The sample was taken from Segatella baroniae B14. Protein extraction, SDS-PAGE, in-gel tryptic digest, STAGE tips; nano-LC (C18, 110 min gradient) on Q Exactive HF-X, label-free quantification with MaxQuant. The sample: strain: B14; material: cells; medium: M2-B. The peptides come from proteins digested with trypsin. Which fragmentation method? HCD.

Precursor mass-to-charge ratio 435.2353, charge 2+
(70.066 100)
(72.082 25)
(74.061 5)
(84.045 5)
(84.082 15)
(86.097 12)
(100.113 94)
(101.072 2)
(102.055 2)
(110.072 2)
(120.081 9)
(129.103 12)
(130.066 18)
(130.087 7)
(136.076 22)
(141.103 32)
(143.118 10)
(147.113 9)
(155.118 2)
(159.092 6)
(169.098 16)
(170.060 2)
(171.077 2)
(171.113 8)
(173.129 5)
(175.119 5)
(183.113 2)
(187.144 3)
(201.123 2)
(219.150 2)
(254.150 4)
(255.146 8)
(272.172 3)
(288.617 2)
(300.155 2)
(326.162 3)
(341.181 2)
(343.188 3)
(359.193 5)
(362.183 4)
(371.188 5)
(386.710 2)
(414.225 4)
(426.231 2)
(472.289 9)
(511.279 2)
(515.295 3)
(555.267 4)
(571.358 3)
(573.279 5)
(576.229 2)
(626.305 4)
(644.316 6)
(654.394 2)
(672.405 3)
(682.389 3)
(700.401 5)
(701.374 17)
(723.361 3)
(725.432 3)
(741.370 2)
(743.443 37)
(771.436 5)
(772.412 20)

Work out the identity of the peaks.
147.113 y1
359.193 y3
515.295 y4
701.374 y5
772.412 y6
386.710 y6++
169.098 b2
511.279 b4
723.361 b6
362.183 b6++
129.103 y1-H2O
130.087 y1-NH3
341.181 y3-H2O
141.103 a2
426.231 parent-H2O++
414.225 int. AWR
555.267 int. WRPD
70.066 P immonium
84.082 K-NH3 immonium
159.092 W immonium

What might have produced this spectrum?
PAWRPDK [0.95]

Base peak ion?
Identity of m/z 70.066: P immonium - the immonium ion of proline.

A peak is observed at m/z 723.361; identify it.
The ion at m/z 723.361 is b6, corresponding to the first 6 residues (PAWRPD), charge 1+.